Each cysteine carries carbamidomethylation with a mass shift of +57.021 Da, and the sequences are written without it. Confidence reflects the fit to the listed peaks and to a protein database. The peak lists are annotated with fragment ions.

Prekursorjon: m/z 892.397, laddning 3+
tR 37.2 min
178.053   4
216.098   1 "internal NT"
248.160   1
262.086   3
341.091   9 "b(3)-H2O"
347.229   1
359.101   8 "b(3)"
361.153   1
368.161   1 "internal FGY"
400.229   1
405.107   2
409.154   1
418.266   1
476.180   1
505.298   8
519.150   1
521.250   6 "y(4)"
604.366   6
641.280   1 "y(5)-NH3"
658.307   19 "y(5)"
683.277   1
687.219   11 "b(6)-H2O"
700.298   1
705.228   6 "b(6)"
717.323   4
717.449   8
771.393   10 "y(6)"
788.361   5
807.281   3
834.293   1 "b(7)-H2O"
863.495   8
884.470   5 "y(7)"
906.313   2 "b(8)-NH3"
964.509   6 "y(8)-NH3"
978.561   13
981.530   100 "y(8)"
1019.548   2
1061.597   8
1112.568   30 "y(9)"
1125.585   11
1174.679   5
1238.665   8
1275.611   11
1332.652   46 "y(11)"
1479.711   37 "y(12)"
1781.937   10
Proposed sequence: (-17.03)-QSCMNTFASWFGYMPLIHSQMR
Certainty: near certain
Mods: cyclisation to pyroglutamate on the N-terminus
Elemental formula: C119H171N31O32S4
Bond coverage: 10 of 21
Protein: Exostosin-1 (EXT1, Q16394)
Location: 702-723
Taxon: Homo sapiens
Measured neutral mass: 2674.169 Da
Residues whose order the peaks leave open: Q1-C3, M4-T6, F7-W10, G12-Y13, S19-R22

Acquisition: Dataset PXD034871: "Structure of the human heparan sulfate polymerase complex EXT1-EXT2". The material is from Homo sapiens. Sample details: strain: FreeStyle 293-F; material: purified recombinant protein complex (EXT1-EXT2); genotype: co-expression of N-terminally truncated EXT1 and EXT2 (His-tagged, secreted); extract: in-gel trypsin digest. Digestion protease: trypsin. Instrument used: Q Exactive.